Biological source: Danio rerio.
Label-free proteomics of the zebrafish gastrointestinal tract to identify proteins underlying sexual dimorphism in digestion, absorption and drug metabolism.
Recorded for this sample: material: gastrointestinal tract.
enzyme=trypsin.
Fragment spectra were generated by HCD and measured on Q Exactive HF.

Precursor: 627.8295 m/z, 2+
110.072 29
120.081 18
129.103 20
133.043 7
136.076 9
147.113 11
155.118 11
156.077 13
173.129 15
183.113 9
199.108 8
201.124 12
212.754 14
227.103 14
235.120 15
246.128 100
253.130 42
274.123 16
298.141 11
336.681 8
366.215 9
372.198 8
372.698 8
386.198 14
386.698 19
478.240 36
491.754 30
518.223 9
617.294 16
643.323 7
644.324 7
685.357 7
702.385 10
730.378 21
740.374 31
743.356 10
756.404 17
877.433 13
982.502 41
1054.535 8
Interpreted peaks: 478.240: y8²⁺, 1054.535: y9, 201.124: b2, 183.113: b2-H2O, 173.129: a2, 136.076: imm. Y
Peptide: TVVMQYLSSAR
Conf.: possible, 60%
Close rivals: none found
Observed mass: 1253.644 Da